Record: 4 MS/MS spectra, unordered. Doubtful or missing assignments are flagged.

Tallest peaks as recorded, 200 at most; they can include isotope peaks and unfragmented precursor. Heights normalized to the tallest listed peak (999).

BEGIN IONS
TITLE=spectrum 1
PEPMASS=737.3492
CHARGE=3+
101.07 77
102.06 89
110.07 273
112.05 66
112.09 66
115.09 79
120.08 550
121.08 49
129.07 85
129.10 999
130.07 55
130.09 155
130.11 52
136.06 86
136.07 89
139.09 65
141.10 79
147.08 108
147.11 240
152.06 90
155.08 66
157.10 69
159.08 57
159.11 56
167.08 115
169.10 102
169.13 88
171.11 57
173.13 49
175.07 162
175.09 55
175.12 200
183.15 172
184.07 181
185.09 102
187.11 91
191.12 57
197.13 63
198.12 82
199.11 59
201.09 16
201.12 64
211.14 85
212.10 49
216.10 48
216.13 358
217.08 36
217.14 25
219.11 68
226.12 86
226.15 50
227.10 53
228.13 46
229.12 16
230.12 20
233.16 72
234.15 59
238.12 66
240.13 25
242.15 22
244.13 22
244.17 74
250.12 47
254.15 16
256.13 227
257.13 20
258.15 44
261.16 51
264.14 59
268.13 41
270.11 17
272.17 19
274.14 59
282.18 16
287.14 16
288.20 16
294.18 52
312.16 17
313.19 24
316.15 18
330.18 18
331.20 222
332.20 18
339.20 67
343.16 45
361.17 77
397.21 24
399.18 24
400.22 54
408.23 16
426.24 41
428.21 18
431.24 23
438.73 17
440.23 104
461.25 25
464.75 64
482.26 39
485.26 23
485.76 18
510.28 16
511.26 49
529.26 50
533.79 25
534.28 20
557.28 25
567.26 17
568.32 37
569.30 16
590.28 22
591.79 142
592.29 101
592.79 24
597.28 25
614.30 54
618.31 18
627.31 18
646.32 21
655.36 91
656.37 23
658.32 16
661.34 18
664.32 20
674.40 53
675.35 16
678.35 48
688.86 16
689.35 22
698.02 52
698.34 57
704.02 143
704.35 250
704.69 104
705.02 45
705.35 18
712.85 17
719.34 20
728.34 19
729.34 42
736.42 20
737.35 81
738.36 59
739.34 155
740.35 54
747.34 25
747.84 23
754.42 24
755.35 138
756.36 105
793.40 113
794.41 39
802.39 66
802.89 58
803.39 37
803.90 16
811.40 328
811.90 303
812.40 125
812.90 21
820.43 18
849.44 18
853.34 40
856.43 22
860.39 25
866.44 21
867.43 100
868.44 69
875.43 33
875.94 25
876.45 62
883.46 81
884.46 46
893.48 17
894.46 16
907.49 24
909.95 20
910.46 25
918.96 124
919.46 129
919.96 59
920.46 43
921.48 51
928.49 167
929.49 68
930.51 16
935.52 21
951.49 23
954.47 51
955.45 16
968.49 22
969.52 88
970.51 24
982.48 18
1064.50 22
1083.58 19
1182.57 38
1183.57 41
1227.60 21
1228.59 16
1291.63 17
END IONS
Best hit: no confident match

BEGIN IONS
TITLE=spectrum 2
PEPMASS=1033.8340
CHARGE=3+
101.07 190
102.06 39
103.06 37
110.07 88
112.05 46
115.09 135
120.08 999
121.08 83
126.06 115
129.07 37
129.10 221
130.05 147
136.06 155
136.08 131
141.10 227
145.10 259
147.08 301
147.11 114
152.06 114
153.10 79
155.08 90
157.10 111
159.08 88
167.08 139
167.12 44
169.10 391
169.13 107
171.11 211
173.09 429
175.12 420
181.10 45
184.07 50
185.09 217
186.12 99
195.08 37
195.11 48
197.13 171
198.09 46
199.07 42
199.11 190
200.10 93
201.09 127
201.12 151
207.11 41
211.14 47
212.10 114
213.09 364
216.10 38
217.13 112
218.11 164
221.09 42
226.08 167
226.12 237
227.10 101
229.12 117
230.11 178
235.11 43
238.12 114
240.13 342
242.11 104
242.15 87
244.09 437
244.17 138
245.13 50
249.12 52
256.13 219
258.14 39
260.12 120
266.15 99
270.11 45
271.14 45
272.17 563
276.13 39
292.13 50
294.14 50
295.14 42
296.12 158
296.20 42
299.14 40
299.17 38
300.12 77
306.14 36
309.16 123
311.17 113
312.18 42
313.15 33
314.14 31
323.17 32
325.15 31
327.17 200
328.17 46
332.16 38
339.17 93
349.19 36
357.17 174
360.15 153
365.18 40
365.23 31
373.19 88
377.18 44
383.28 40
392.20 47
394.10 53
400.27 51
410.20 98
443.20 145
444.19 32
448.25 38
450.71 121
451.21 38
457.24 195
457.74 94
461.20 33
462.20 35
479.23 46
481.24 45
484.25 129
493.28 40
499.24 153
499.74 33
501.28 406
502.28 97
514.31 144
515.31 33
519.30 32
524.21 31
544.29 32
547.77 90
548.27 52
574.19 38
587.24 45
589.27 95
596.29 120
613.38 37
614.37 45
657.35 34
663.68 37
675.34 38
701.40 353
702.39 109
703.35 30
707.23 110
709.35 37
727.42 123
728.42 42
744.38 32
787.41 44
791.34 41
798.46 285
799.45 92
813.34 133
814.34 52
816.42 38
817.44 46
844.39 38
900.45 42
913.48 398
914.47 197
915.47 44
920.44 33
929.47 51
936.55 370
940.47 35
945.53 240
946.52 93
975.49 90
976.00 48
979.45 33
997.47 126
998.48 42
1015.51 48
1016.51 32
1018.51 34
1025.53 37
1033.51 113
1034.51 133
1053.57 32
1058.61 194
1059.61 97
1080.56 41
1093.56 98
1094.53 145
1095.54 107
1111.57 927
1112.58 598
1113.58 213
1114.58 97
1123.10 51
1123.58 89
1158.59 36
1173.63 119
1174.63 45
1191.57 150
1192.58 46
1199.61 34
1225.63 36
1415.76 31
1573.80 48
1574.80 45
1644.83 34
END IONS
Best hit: unknown

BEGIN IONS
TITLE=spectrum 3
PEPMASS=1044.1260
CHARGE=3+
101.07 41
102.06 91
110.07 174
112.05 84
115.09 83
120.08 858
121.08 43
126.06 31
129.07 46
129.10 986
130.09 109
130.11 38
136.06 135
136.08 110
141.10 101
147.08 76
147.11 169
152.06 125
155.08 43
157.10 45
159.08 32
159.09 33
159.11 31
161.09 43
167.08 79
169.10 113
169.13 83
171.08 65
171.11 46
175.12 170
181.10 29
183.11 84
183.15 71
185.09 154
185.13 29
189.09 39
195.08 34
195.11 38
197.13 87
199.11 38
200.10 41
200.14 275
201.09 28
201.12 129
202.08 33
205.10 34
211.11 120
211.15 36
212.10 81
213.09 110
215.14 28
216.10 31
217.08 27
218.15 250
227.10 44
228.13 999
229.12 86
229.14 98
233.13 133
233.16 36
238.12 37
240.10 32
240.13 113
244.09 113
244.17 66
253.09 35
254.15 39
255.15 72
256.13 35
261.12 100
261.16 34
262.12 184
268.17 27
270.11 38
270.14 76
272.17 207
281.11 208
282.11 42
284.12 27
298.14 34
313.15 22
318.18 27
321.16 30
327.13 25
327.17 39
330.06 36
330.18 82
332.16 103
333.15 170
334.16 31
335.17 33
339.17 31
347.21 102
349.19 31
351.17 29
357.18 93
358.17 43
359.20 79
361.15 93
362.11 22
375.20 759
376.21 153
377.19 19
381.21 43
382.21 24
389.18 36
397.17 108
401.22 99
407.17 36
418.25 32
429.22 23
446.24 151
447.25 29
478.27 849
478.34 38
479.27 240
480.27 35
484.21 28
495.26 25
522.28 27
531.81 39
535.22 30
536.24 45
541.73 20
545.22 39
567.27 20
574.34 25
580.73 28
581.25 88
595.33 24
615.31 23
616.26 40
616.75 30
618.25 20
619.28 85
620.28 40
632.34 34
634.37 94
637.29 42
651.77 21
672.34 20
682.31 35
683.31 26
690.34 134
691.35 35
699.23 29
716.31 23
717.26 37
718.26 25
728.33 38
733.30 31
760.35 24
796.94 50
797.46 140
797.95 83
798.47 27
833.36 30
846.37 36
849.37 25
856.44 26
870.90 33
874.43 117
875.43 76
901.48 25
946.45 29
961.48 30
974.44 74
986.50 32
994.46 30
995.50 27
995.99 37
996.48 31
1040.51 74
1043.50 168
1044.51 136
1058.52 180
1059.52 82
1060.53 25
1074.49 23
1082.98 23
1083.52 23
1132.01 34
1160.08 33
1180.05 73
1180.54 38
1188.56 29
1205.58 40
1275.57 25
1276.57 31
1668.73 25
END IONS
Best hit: none found

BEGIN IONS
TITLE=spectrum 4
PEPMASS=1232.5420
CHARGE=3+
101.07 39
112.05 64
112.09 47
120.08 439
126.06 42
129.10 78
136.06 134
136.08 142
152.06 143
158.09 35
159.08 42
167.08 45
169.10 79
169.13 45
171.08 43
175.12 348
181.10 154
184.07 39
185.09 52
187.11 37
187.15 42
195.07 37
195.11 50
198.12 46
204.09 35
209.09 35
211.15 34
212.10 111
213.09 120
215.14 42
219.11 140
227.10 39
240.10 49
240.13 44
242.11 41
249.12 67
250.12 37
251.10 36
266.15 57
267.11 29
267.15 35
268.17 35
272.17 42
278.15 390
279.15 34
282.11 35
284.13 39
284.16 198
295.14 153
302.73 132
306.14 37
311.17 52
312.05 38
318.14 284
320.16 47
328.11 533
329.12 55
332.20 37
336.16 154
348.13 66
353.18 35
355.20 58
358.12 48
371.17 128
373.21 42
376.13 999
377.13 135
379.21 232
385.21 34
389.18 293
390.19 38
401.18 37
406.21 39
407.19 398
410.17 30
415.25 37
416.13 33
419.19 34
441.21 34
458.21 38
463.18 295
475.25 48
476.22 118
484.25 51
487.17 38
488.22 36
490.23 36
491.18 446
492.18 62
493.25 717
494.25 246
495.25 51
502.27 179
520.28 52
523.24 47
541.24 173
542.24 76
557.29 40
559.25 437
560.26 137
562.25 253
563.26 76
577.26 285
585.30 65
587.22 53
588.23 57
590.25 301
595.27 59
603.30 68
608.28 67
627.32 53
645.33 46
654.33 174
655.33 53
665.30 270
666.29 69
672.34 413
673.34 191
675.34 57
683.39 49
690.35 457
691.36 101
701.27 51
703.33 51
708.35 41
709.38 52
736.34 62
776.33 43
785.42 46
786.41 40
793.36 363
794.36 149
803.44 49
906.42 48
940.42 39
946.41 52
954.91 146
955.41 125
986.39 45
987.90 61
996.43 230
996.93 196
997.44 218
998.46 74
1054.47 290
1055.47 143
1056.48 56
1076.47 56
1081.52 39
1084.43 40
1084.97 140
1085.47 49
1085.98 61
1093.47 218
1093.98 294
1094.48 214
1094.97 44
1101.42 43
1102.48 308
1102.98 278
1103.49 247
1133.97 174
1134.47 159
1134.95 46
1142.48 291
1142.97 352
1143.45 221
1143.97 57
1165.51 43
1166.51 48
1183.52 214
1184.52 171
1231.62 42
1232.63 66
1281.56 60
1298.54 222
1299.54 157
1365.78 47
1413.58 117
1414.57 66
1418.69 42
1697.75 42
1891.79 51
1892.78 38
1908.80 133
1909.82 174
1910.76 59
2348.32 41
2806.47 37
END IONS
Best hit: no reliable match

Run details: In terms of species, the sample is from Neurospora crassa. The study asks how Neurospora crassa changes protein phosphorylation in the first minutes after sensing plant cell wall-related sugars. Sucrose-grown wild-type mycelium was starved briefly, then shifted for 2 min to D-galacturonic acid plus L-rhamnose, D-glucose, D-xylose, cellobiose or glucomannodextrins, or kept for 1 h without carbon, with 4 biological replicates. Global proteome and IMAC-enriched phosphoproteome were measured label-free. Cleavage enzyme: trypsin. The peptides were measured on Q Exactive.